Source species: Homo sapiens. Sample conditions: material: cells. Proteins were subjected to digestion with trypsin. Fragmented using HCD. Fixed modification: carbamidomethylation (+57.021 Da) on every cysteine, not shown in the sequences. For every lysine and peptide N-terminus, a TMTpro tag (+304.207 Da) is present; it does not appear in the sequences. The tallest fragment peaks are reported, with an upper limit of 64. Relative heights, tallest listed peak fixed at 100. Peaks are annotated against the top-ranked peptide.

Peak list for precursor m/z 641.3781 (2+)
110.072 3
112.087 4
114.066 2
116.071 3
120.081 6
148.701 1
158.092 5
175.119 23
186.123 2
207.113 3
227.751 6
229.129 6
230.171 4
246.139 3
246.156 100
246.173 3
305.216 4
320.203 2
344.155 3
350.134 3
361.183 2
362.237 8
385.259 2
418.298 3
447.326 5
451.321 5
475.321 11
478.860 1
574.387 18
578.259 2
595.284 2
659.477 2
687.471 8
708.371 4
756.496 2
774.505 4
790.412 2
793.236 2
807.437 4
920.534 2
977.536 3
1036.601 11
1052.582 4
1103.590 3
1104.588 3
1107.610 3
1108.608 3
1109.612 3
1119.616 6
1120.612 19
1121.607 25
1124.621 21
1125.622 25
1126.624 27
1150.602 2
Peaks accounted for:
| m/z | ion |
|---|---|
| 112.09 | R-NH3 immonium |
| 120.08 | F immonium |
| 158.09 | y1-NH3 |
| 175.12 | y1 |
| 229.13 | y2-NH3 |
| 246.16 | y2 |
| 305.22 | tag ion |
| 344.16 | y3-NH3 |
| 350.13 | int(SFD) |
| 361.18 | y3 |
| 362.24 | b1 |
| 447.33 | a2 |
| 475.32 | b2 |
| 574.39 | b3 |
| 578.26 | y5-NH3 |
| 595.28 | y5 |
| 659.48 | a4 |
| 687.47 | b4 |
| 708.37 | y6 |
| 756.50 | b5-H2O |
| 774.51 | b5 |
| 790.41 | y7-NH3 |
| 807.44 | y7 |
| 920.53 | y8 |
| 1036.60 | b7 |
Leading candidate: GIVISFDAR (prob. 99%)
Mods: only the fixed ones | Monoisotopic mass: 1280.7413 Da | Precursor error: +0.2 ppm | Intensity explained: 55% | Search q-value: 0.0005 | Protein's organism: Homo sapiens | Order taken from the database: none